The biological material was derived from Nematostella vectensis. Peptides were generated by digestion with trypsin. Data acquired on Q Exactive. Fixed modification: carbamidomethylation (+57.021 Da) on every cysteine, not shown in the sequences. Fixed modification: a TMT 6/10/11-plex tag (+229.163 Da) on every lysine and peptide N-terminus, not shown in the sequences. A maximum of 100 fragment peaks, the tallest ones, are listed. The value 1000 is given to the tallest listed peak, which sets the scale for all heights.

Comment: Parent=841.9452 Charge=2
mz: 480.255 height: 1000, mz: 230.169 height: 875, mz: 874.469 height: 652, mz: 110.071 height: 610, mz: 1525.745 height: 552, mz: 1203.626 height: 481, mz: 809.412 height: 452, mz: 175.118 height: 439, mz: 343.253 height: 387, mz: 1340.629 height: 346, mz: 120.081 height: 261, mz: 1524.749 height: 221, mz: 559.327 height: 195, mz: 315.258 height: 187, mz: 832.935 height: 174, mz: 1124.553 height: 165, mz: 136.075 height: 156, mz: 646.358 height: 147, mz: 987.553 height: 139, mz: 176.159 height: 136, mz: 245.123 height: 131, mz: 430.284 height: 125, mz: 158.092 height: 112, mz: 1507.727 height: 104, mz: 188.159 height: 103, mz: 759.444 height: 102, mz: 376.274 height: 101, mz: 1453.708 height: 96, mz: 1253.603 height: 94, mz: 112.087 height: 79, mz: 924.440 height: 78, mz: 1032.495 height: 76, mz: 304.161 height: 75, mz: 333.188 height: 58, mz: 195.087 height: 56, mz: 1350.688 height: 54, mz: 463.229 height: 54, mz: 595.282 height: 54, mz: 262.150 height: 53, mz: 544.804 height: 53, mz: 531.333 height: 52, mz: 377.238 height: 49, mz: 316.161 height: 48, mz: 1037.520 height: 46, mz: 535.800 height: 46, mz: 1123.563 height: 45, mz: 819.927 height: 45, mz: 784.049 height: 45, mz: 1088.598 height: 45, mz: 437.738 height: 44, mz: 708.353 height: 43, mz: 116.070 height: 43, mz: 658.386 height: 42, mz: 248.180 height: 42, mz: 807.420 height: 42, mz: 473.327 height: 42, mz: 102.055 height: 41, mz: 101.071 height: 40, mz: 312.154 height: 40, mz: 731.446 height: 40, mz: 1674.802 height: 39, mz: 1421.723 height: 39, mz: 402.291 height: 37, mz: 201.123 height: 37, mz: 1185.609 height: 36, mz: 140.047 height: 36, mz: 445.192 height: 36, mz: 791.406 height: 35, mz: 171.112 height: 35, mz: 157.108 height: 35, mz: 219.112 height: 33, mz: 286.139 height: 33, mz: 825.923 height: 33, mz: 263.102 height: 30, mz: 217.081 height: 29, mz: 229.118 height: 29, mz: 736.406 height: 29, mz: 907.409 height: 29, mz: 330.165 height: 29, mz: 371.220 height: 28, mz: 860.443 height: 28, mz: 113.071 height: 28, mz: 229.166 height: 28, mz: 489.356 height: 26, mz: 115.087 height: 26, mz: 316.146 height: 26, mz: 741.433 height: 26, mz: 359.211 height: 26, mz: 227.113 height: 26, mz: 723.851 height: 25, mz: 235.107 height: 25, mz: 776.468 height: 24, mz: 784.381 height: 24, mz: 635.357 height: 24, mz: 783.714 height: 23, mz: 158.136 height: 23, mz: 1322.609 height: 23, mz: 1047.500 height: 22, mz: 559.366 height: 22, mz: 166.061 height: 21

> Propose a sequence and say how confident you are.
LSESLDLTDFASR
Estimated probability: 0.99

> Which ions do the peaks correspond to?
{"175.118": "y1", "262.150": "y2", "333.188": "y3", "480.255": "y4", "595.282": "y5", "809.412": "y7", "924.440": "y8", "1037.520": "y9", "1124.553": "y10", "1253.603": "y11", "1340.629": "y12", "343.253": "b1", "430.284": "b2", "559.327": "b3", "646.358": "b4", "759.444": "b5", "874.469": "b6", "987.553": "b7", "1088.598": "b8", "1203.626": "b9", "1350.688": "b10", "1421.723": "b11", "157.108": "y1-H2O", "158.092": "y1-NH3", "245.123": "y2-NH3", "316.161": "y3-NH3", "463.229": "y4-NH3", "791.406": "y7-H2O", "907.409": "y8-NH3", "1322.609": "y12-H2O", "741.433": "b5-H2O", "1185.609": "b9-H2O", "315.258": "a1", "402.291": "a2", "531.333": "a3", "731.446": "a5", "832.935": "precursor-H2O++", "201.123": "int. SL", "217.081": "int. SE", "219.112": "int. FA", "229.118": "int. LD", "235.107": "int. DF-CO", "263.102": "int. DF", "312.154": "int. ESL-H2O", "330.165": "int. ESL", "445.192": "int. ESLD", "102.055": "Imm-E", "112.087": "Imm-R-NH3", "120.081": "Imm-F", "230.169": "intact tag"}